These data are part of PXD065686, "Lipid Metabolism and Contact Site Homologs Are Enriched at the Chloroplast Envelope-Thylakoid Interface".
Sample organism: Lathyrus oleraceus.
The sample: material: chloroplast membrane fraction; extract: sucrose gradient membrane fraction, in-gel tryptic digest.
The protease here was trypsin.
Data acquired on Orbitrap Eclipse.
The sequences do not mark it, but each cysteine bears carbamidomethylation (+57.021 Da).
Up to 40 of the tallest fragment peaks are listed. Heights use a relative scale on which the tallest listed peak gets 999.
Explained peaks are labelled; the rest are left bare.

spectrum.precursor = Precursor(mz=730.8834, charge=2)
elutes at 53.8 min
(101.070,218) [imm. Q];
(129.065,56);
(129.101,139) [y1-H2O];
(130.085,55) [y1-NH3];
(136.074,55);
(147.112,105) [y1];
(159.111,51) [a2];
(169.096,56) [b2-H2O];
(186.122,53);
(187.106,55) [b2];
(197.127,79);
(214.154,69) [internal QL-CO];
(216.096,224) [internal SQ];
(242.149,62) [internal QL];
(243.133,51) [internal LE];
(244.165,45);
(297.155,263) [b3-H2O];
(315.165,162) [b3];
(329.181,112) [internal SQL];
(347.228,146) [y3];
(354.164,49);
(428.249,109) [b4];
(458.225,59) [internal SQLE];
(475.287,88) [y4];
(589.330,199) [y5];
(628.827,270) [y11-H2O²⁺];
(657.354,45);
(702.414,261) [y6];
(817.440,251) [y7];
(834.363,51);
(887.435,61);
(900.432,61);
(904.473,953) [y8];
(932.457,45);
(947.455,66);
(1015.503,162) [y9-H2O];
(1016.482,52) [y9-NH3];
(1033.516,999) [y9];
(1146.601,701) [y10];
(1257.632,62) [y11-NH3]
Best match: VSQLESDLNQSIK (99%)
Mods: none
Molecular formula: C61H105N17O24
Monoisotopic mass: 1459.7518 Da
Precursor error: +0.3 ppm
Share of listed intensity explained: 90%
Bonds covered: 10 of 12
Source protein: Uncharacterized protein (KIW84_074098, A0A9D4VSV0)
Species: Pisum sativum
Measured neutral mass: 1459.752 Da
Residues whose order the peaks leave open: V1-S2, S11-I12